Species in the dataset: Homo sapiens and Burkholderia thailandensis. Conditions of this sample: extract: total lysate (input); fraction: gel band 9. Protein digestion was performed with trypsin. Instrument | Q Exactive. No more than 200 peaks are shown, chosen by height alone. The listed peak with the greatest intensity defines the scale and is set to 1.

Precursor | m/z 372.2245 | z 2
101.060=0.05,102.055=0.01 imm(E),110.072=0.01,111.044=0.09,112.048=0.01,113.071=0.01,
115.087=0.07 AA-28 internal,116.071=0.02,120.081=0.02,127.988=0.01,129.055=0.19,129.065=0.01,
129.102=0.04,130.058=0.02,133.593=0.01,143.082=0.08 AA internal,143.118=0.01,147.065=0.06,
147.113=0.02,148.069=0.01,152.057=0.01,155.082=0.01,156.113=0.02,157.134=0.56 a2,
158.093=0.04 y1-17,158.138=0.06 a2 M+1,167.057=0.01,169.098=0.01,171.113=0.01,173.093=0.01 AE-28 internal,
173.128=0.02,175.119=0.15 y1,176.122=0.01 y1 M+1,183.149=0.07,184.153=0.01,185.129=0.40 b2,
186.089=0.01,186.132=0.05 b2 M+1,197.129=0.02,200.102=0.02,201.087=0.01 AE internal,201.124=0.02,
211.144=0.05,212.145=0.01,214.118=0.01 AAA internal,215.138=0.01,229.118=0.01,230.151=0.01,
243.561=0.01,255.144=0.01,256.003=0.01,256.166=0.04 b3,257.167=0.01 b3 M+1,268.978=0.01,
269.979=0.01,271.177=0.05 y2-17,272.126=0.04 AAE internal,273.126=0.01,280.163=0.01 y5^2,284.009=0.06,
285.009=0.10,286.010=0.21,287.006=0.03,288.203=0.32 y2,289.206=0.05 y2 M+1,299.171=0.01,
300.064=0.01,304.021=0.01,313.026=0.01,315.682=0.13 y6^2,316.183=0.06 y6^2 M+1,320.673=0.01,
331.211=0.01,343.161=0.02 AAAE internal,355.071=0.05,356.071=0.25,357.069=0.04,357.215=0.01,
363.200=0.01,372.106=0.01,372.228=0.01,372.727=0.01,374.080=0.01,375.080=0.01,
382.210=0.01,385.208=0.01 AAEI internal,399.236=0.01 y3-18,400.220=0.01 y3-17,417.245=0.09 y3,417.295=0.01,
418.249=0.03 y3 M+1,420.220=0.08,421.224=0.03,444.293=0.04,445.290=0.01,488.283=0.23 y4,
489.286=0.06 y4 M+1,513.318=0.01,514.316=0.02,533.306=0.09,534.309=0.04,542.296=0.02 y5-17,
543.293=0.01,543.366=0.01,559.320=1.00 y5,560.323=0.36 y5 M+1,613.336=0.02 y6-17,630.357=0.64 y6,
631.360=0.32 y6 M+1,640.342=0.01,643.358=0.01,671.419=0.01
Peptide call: LAAAEIR
Probability: 0.99
Alternatives: none found
Modified residues: none | Elemental formula: C32H58N10O10 | Monoisotopic mass: 742.4337 Da | Share of listed intensity explained: 70% | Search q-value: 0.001 | Neutral mass: 742.434 Da | Stretches of unproven order: none